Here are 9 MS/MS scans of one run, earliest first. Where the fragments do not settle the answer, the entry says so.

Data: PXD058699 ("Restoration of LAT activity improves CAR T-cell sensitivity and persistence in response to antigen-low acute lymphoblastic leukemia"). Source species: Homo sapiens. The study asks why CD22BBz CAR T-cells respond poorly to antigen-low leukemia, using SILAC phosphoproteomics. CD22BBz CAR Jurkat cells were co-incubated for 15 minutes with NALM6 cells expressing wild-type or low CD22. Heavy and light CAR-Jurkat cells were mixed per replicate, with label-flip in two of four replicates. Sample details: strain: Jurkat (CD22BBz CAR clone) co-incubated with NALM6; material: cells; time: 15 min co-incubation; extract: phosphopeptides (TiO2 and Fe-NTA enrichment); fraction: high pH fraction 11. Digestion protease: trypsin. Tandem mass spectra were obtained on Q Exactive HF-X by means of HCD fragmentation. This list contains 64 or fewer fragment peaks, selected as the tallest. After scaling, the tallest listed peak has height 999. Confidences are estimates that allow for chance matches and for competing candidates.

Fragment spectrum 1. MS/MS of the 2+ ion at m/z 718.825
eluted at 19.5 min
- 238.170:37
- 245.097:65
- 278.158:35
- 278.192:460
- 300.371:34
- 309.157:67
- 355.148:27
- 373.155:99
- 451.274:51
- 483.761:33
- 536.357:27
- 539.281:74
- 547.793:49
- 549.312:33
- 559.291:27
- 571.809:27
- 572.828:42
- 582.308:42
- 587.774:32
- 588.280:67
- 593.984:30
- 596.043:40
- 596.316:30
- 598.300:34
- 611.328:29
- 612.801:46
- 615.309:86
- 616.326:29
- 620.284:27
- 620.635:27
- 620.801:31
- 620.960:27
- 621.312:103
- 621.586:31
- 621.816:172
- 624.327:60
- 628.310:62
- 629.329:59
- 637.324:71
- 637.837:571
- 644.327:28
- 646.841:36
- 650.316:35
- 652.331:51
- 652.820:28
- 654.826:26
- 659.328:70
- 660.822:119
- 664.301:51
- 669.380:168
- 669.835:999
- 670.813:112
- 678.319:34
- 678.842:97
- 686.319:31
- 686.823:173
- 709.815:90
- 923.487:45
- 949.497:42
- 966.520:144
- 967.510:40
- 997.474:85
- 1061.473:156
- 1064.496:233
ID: M[+15.9949]PQPSSGR[+6.0201]ES[+79.9663]PR[+6.0201] (about even, 45%)
Annotation: {"b2": 245.097, "y2": 278.192, "b3-CH4SO": 309.157, "b3-H2O": 355.148, "b3": 373.155, "y9-H3PO4++": 483.761, "y10-H3PO4++": 547.793, "y10-H2O++": 587.774, "y11-H3PO4++": 596.316, "parent-H3PO4++": 669.835, "parent-CH4SO++": 686.823, "parent-H2O++": 709.815, "y9-H3PO4": 966.520, "b10-H3PO4": 1061.473, "y9": 1064.496}

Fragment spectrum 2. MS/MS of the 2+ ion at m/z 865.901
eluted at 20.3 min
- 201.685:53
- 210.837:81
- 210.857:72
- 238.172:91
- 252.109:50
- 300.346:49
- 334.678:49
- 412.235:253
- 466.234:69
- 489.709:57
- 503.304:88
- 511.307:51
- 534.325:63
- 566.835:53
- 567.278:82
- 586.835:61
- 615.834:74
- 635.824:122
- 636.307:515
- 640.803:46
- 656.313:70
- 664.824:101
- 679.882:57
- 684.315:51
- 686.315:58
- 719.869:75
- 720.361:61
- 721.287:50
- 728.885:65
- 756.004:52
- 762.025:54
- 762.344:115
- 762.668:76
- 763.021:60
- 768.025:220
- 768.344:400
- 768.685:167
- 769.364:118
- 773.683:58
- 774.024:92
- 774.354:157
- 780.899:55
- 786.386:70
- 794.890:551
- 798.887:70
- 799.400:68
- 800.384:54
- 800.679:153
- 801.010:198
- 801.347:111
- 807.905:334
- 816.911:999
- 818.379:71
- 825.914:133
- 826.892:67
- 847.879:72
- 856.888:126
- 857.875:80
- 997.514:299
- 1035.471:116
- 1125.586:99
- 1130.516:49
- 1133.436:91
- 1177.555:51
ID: TSR[+6.0201]DTS[+79.9663]PSSGSAVSSSK[+4.0251] (more likely than not, 70%)
Annotation: {"y2": 238.172, "y4": 412.235, "b4": 466.234, "y5": 511.307, "b5": 567.278, "b6-H3PO4": 636.307, "parent-H3PO4++": 816.911, "parent-H2O++": 856.888, "y11": 997.514}

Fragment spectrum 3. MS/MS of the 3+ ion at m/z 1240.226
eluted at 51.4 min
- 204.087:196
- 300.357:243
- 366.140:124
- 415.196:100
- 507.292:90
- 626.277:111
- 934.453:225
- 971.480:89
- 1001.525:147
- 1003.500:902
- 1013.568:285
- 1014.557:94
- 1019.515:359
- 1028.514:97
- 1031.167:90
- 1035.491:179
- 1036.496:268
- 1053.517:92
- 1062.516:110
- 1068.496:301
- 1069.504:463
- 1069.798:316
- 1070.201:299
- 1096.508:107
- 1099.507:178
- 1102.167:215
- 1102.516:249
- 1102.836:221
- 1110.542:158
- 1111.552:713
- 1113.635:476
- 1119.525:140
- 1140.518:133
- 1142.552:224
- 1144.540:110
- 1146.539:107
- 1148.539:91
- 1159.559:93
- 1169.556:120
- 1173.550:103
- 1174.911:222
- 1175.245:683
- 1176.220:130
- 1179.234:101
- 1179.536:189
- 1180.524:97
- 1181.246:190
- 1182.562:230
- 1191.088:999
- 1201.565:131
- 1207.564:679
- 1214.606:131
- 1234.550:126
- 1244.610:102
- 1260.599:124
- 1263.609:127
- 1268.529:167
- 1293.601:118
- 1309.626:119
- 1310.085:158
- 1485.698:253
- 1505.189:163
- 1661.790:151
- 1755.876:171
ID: IWDPTPSHTPAGAAT[+79.9663]PGR[+6.0201]GDTPGHAT[+79.9663]PGHGGATSSAR[+6.0201] (about even, 45%); IWDPTPSHTPAGAAT[+79.9663]PGR[+6.0201]GDT[+79.9663]PGHATPGHGGATSSAR[+6.0201] (less likely, 10%)
Localization is not certain.
Annotation under the best match: {"b3": 415.196, "b8": 934.453, "y11": 1003.500, "y22-H3PO4++": 1019.515, "b9": 1035.491, "y22++": 1068.496, "y34+++": 1102.167, "parent-H3PO4+++": 1207.564, "parent-NH3+++": 1234.550, "b12": 1260.599, "y28-H3PO4++": 1293.601, "b15-H3PO4": 1485.698, "y31++": 1505.189}

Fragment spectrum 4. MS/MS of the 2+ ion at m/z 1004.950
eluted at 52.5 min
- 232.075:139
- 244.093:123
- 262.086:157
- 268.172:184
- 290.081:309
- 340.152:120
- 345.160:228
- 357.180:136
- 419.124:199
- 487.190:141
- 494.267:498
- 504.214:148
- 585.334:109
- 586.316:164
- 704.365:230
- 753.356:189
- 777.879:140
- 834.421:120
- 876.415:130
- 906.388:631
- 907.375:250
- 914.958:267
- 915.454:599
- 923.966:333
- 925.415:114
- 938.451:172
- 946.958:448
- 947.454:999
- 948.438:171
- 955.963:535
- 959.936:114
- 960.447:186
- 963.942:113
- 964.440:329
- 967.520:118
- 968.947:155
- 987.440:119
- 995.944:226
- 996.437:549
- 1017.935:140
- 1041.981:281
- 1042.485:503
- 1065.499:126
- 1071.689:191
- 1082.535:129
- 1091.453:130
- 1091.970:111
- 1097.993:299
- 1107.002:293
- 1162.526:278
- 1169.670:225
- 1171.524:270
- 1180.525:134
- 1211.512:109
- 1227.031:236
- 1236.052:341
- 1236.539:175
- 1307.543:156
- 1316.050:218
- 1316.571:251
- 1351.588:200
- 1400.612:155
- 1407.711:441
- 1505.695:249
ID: QDIM[+15.9949]PEVDK[+4.0251]QSGS[+79.9663]PESR[+6.0201] (more likely than not, 70%); QDIM[+15.9949]PEVDK[+4.0251]QS[+79.9663]GSPESR[+6.0201] (less likely, 15%)
Localization is not certain.
From protein: Nuclear receptor coactivator 7 (NCOA7, Q8NI08)
Taxon: Homo sapiens
Annotation under the best match: {"b2": 244.093, "y2": 268.172, "b3-NH3": 340.152, "b3": 357.180, "b4-NH3": 487.190, "y4": 494.267, "b4": 504.214, "y13-H3PO4++": 704.365, "y13++": 753.356, "y14-H3PO4++": 777.879, "y15-H3PO4++": 834.421, "b16-NH3++": 906.388, "parent-H3PO4++": 955.963, "y9-H3PO4": 967.520, "parent-H2O++": 995.944, "parent-NH3++": 996.437, "y9": 1065.499, "y10-H3PO4": 1082.535, "y10-H2O": 1162.526, "y10": 1180.525, "y13-H3PO4": 1407.711, "y13": 1505.695}

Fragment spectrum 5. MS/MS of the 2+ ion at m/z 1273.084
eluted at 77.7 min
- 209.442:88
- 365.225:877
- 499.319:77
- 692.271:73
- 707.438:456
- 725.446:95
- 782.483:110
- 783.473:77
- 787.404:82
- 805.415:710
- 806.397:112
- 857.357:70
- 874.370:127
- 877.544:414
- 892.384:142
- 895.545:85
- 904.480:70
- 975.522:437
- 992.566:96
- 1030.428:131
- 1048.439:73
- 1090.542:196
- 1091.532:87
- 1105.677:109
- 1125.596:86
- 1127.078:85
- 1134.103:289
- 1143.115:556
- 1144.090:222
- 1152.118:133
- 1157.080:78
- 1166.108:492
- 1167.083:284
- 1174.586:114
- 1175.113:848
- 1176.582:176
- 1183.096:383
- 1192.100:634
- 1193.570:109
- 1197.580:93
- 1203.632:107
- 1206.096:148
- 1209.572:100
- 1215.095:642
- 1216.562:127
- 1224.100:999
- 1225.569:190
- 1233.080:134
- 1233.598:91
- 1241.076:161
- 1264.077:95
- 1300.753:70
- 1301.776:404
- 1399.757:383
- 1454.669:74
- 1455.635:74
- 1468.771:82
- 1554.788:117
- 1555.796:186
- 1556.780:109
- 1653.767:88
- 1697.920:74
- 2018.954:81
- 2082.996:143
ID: AGM[+15.9949]SSNQSISS[+79.9663]PVLDAVPR[+6.0201]T[+79.9663]PSR[+6.0201] (highly likely, 90%)
Modifications: oxidation on M3, phosphorylation on S11, a heavy SILAC label on R19, phosphorylation on T20 and a heavy SILAC label on R23
Monoisotopic mass: 2544.1483 Da
From protein: Serine/arginine repetitive matrix protein 2 (SRRM2, Q9UQ35)
Taxon: Homo sapiens
Annotation: {"y3": 365.225, "b7": 692.271, "y6-H3PO4": 707.438, "y6-H2O": 787.404, "y6": 805.415, "b9-H2O": 874.370, "y8-H3PO4": 877.544, "b9": 892.384, "y7": 904.480, "y8": 975.522, "y9-H3PO4": 992.566, "b11-H3PO4": 1048.439, "y9": 1090.542, "y10": 1203.632, "parent-H3PO4++": 1224.100, "parent-H2O++": 1264.077, "y12-H3PO4": 1301.776, "y12": 1399.757, "b14": 1455.635, "y13-H3PO4": 1468.771, "y14-H3PO4": 1555.796, "y14": 1653.767, "b20-H3PO4": 2082.996}

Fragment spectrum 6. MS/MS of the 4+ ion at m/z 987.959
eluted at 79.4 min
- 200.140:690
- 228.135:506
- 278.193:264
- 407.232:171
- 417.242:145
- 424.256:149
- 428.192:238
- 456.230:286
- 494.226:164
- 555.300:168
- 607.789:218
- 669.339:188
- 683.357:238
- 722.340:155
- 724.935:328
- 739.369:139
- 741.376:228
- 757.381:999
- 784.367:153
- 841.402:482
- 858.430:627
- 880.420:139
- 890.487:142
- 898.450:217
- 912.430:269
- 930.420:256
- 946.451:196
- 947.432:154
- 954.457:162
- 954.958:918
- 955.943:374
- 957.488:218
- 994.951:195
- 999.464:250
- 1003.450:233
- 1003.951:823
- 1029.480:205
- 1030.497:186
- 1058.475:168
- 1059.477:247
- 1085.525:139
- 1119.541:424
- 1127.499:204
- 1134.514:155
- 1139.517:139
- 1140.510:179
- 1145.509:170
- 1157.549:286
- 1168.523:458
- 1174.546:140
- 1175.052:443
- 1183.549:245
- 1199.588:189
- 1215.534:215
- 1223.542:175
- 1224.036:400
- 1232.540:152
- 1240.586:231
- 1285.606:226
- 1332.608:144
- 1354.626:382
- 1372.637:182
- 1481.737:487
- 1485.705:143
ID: QVPVMQGTGMQGASIQGGSQPGGFS[+79.9663]PGQNQVTPQDHEK[+4.0251] (almost certain, 98%)
Modifications: phosphorylation on S25 and a SILAC label on K38
Monoisotopic mass: 3947.7870 Da
From protein: Cleavage stimulation factor subunit 2 (CSTF2, P33240)
Taxon: Homo sapiens
Annotation: {"a2": 200.140, "b2": 228.135, "b4-NH3": 407.232, "y3": 417.242, "b4": 424.256, "int. GQNQ": 428.192, "int. PVMQ": 456.230, "b5": 555.300, "b6": 683.357, "y6-H2O": 739.369, "y13++": 741.376, "y6": 757.381, "y7-NH3": 841.402, "y7": 858.430, "b9": 898.450, "y26+++": 912.430, "y18-H3PO4++": 954.958, "y37++++": 955.943, "y8": 957.488, "y18-H2O++": 994.951, "y18++": 1003.951, "b10": 1029.480, "y19-NH3++": 1059.477, "y22-H3PO4++": 1119.541, "b11-NH3": 1140.510, "b11": 1157.549, "y22++": 1168.523, "y23-H3PO4++": 1183.549, "y10": 1199.588, "y23-H2O++": 1223.542, "y23-NH3++": 1224.036, "y23++": 1232.540, "b13": 1285.606, "y25++": 1332.608, "b14-H2O": 1354.626, "b14": 1372.637, "y13": 1481.737, "b15": 1485.705}

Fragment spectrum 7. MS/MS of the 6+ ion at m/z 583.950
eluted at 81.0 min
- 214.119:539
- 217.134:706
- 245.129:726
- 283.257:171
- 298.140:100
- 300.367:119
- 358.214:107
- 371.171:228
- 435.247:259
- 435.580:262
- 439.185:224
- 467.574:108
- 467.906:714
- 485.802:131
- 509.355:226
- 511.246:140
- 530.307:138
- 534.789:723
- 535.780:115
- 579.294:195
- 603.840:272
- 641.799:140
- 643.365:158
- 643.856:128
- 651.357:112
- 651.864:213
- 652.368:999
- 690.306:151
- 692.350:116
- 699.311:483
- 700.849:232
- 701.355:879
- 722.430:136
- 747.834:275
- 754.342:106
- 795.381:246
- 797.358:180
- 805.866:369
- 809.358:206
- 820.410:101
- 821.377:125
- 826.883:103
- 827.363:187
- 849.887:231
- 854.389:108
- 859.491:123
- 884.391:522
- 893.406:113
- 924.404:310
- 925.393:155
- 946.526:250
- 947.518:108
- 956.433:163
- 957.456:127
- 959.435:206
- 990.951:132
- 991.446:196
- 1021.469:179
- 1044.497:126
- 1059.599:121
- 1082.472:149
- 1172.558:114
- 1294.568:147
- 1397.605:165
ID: NVDSLSAPHNHPPEDPFGSVPFISHSGS[+79.9663]PEK[+4.0251]K[+4.0251] (more likely than not, 80%); NVDSLSAPHNHPPEDPFGSVPFISHS[+79.9663]GSPEK[+4.0251]K[+4.0251] (less likely, 10%)
Localization is not certain.
From protein: BMP-2-inducible protein kinase (BMP2K, Q9NSY1)
Taxon: Homo sapiens
Annotation under the best match: {"b2": 214.119, "y6+++": 245.129, "y2": 283.257, "int. PFI": 358.214, "int. PPED": 439.185, "y12+++": 467.906, "y4": 509.355, "b5-H2O": 511.246, "y10-H3PO4++": 530.307, "y10++": 579.294, "y11-H3PO4++": 603.840, "y12-H3PO4++": 652.368, "y12-H2O++": 692.350, "y12++": 701.355, "y7-H3PO4": 722.430, "b15-NH3++": 797.358, "b15++": 805.866, "y7": 820.410, "b16++": 854.389, "y8-H3PO4": 859.491, "y9-H3PO4": 946.526, "b18++": 956.433, "y8": 957.456, "b19-H2O++": 990.951, "b19-NH3++": 991.446, "y9": 1044.497, "y10-H3PO4": 1059.599, "b11": 1172.558}

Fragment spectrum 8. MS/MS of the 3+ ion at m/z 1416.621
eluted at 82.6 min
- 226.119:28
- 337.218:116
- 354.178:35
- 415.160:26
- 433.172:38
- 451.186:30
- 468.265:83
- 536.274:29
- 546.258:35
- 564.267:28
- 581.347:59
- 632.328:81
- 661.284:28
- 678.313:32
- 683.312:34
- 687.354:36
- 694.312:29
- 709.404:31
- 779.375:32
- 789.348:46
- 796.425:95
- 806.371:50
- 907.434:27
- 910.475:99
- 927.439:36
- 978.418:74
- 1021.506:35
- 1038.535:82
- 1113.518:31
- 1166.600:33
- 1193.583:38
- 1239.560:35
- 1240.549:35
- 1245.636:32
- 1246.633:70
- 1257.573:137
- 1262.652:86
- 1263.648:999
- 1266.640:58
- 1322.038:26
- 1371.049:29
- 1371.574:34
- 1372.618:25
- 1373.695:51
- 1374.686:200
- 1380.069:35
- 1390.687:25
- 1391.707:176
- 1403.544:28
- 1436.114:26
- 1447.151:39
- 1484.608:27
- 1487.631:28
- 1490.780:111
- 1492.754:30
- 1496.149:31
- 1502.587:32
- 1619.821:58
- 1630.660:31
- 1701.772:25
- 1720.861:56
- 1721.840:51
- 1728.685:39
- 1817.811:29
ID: YGTELNQGDM[+15.9949]K[+4.0251]PPSYDS[+79.9663]DEGNETEVQPQQNSQLMWK[+4.0251] (more likely than not, 80%); YGTELNQGDM[+15.9949]K[+4.0251]PPS[+79.9663]YDSDEGNETEVQPQQNSQLMWK[+4.0251] (less likely, 15%)
Localization is not certain.
From protein: Striatin (STRN, O43815)
Taxon: Homo sapiens
Annotation under the best match: {"y3-NH3++": 226.119, "y2": 337.218, "int. QPQ": 354.178, "int. NQGD": 415.160, "b4-H2O": 433.172, "b4": 451.186, "y3": 468.265, "a5": 536.274, "b5-H2O": 546.258, "b5": 564.267, "y4": 581.347, "y10++": 632.328, "b6-NH3": 661.284, "b6": 678.313, "int. PQQNSQ": 683.312, "y11-H2O++": 687.354, "y5": 709.404, "b7-NH3": 789.348, "y6": 796.425, "b7": 806.371, "y7": 910.475, "b9": 978.418, "y8-NH3": 1021.506, "y8": 1038.535, "y9": 1166.600, "b11-CH4SO": 1193.583, "b11-H2O": 1239.560, "b11-NH3": 1240.549, "y10-H2O": 1245.636, "y10-NH3": 1246.633, "b11": 1257.573, "y10": 1263.648, "y11-H2O": 1373.695, "y11-NH3": 1374.686, "b25-H3PO4++": 1380.069, "y11": 1391.707, "y25-H3PO4++": 1447.151, "b26-NH3++": 1484.608, "y25-NH3++": 1487.631, "y12": 1490.780, "y25++": 1496.149, "y13": 1619.821, "b15": 1701.772, "y14": 1720.861}

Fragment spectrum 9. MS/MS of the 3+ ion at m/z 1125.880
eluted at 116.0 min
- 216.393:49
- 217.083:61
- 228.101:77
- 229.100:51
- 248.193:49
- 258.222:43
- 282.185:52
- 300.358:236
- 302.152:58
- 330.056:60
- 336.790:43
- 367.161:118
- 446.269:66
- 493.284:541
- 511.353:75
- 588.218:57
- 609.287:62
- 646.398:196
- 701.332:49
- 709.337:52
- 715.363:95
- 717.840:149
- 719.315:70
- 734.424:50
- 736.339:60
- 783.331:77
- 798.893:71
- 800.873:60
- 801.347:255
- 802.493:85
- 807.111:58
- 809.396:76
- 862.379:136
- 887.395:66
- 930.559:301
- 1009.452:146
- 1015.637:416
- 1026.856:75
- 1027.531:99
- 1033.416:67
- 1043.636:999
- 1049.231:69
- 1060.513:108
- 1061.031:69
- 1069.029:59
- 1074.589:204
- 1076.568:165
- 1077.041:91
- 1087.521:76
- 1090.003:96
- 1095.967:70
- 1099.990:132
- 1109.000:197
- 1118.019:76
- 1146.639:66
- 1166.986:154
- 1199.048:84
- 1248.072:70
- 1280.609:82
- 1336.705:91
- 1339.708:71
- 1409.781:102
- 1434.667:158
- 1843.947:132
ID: R[+6.0201]VVLGDGVQLPPGDYSTT[+79.9663]PGGTLFSTT[+79.9663]PGGTR[+6.0201] (less likely, 30%); R[+6.0201]VVLGDGVQLPPGDYS[+79.9663]TTPGGTLFSTT[+79.9663]PGGTR[+6.0201] (less likely, 20%); R[+6.0201]VVLGDGVQLPPGDYSTT[+79.9663]PGGTLFS[+79.9663]TTPGGTR[+6.0201] (less likely, 10%); R[+6.0201]VVLGDGVQLPPGDYS[+79.9663]TTPGGTLFS[+79.9663]TTPGGTR[+6.0201] (less likely, 5%)
Localization is not certain.
Annotation under the best match: {"y2": 282.185, "int. PPGD": 367.161, "y5": 493.284, "b6": 646.398, "y14-NH3++": 709.337, "y14++": 717.840, "b8": 802.493, "y8": 862.379, "b9": 930.559, "y9": 1009.452, "a10": 1015.637, "b10": 1043.636, "b21++": 1077.041, "y22-H3PO4++": 1118.019, "y22++": 1166.986, "y12": 1280.609, "y14-H3PO4": 1336.705, "b14": 1409.781, "y14": 1434.667, "b18-H3PO4": 1843.947}